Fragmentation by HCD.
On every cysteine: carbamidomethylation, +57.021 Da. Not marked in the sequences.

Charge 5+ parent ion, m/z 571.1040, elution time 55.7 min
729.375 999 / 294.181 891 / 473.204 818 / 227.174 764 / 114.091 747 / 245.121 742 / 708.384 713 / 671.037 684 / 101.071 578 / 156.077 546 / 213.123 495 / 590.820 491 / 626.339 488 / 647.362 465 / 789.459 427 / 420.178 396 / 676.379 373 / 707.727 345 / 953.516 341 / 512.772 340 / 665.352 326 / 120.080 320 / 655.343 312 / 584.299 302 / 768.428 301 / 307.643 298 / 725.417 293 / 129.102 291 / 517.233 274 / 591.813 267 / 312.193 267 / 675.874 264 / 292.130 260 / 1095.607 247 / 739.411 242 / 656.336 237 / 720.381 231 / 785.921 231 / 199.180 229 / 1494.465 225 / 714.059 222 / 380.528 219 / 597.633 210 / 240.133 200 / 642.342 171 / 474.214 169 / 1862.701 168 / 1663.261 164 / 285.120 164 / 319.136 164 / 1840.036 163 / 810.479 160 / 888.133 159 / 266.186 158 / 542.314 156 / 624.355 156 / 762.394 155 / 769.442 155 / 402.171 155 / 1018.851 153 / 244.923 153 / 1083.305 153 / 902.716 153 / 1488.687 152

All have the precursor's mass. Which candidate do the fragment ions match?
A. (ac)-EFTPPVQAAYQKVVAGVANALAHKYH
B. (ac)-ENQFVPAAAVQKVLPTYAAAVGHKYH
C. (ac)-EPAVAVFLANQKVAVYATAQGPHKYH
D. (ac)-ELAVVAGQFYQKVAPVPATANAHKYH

Chosen: A ((ac)-EFTPPVQAAYQKVVAGVANALAHKYH).

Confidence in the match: near certain
Assigned peaks:
- 101.071: immonium Q
- 120.080: immonium F
- 156.077: y1
- 319.136: y2
- 402.171: b3-H2O
- 420.178: b3
- 512.772: y9^2+
- 517.233: b4
- 584.299: y4
- 590.820: y11^2+
- 626.339: y12^2+
- 647.362: y18^3+
- 655.343: y5
- 671.037: y19^3+
- 675.874: y13^2+
- 676.379: y13^2+ M+1
- 725.417: y14^2+
- 768.428: y6
- 789.459: y15^2+
- 953.516: y8